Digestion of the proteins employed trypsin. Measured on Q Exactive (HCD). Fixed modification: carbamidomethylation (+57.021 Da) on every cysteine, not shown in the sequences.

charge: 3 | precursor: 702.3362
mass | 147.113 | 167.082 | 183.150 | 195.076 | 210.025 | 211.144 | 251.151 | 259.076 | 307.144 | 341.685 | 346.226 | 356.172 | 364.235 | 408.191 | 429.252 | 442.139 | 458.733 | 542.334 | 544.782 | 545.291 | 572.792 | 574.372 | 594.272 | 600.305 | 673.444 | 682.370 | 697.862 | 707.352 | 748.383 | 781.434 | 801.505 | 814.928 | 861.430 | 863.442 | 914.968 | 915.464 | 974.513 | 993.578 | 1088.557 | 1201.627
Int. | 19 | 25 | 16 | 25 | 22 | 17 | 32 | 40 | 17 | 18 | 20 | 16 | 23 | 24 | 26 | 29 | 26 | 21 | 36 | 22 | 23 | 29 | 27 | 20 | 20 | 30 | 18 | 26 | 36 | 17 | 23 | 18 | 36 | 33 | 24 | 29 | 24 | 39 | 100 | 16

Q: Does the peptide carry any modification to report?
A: Affirmative: oxidation on M2.

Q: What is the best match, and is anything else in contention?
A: EM(+15.99)NSAFAHLPQGVLWTCK
Chance of being right: 0.99

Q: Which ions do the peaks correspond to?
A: y9 = 1088.557; b2-H2O = 259.076; y9 2+ = 544.782; y7 = 863.442; y16 2+ iso1 = 915.464; y4 = 594.272; y5 = 707.352; y3 = 408.191; y16 2+ = 914.968; y1 = 147.113; y2 = 307.144; FAH internal = 356.172

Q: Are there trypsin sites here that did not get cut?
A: No, none.

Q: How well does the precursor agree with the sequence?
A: The calculated m/z is 702.3363, so the error is -0.1 ppm.